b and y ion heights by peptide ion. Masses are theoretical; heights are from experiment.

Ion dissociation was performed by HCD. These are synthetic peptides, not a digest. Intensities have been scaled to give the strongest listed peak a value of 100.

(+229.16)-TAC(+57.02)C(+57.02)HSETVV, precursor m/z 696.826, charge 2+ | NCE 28
217.155 1 y(2)
402.255 1 b(2)
430.191 14 b(5)²⁺
473.707 22 b(6)²⁺
534.277 2 y(5)
538.229 54 b(7)²⁺
562.286 3 b(3)
588.752 100 b(8)²⁺
638.287 64 b(9)²⁺
671.336 2 y(6)
722.316 6 b(4)
831.367 2 y(7)
859.375 12 b(5)
946.407 3 b(6)
1075.450 1 b(7)

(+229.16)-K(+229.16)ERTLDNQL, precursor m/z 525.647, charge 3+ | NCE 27
132.102 43 y(1)
260.160 17 y(2)
358.739 19 b(2)²⁺
374.203 17 y(3)
543.855 14 b(5)²⁺
601.369 100 b(6)²⁺
658.390 90 b(7)²⁺
722.420 69 b(8)²⁺

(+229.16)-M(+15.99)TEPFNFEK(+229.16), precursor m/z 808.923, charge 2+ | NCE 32
376.276 42 y(1)
377.206 14 b(1)
478.253 6 b(2)
505.318 17 y(2)
505.779 4 y(6)²⁺
607.296 28 b(3)
652.387 18 y(3)
766.430 18 y(4)
851.417 3 b(5)
913.498 8 y(5)
965.460 2 b(6)
1010.551 100 y(6)
1112.528 3 b(7)
1139.593 31 y(7)
1240.641 27 y(8)

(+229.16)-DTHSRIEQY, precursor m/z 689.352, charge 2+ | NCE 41
182.081 13 y(1)
310.140 10 y(2)
345.197 74 b(1)
413.722 42 b(5)²⁺
446.245 31 b(2)
534.785 41 b(7)²⁺
583.304 33 b(3)
670.336 17 b(4)
795.400 24 y(6)
932.458 30 y(7)
1033.506 100 y(8)

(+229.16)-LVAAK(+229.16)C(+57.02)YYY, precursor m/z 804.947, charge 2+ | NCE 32
343.254 77 b(1)
345.145 4 y(2)
442.323 53 b(2)
471.331 24 b(5)²⁺
513.360 31 b(3)
551.346 48 b(6)²⁺
584.397 27 b(4)
632.878 97 b(7)²⁺
714.410 100 b(8)²⁺
941.655 7 b(5)
1025.496 28 y(5)
1096.533 37 y(6)
1167.571 79 y(7)
1266.639 78 y(8)

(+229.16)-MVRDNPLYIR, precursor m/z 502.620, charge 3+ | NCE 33
175.119 76 y(1)
288.203 7 y(2)
308.694 14 b(3)²⁺
331.205 29 y(5)²⁺
361.211 9 b(1)
366.207 56 b(4)²⁺
423.229 45 b(5)²⁺
451.266 39 y(3)
460.279 13 b(2)
471.755 6 b(6)²⁺
523.791 2 y(8)²⁺
528.297 62 b(7)²⁺
564.350 15 y(4)
573.325 6 y(9)²⁺
609.829 100 b(8)²⁺
661.403 38 y(5)
666.371 33 b(9)²⁺
731.407 4 b(4)
775.446 18 y(6)
890.473 6 y(7)
1218.650 2 b(8)

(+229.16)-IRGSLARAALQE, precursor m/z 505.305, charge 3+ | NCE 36
148.060 65 y(1)
250.181 46 b(2)²⁺
276.119 15 y(2)
278.692 12 b(3)²⁺
322.208 15 b(4)²⁺
343.254 4 b(1)
378.750 12 b(5)²⁺
414.269 12 b(6)²⁺
492.319 15 b(7)²⁺
527.838 8 b(8)²⁺
563.356 35 b(9)²⁺
586.331 4 y(11)²⁺
619.898 100 b(10)²⁺
683.928 54 b(11)²⁺
758.416 12 y(7)
871.500 8 y(8)
958.532 8 y(9)
1015.553 12 y(10)

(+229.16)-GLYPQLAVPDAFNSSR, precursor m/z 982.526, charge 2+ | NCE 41
175.119 21 y(1)
262.151 6 y(2)
287.192 76 b(1)
349.183 6 y(3)
400.276 100 b(2)
447.209 1 y(8)²⁺
463.226 5 y(4)
563.339 67 b(3)
610.294 6 y(5)
660.392 2 b(4)
681.331 89 y(6)
788.450 28 b(5)
796.358 3 y(7)
893.411 27 y(8)
901.534 13 b(6)
972.572 14 b(7)
992.480 7 y(9)
1063.517 11 y(10)
1071.640 4 b(8)
1176.601 7 y(11)
1304.659 2 y(12)
1401.712 22 y(13)
1564.775 3 y(14)

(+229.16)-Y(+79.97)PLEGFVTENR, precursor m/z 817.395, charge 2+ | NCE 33
175.119 22 y(1)
289.162 49 y(2)
418.204 6 y(3)
473.200 100 b(1)
519.252 14 y(4)
581.299 5 y(10)²⁺
618.321 8 y(5)
683.337 11 b(3)
765.389 4 y(6)
812.379 29 b(4)
822.410 36 y(7)
869.401 13 b(5)
951.453 8 y(8)
1016.469 15 b(6)
1115.538 15 b(7)
1161.590 80 y(10)
1345.628 7 b(9)
1459.671 10 b(10)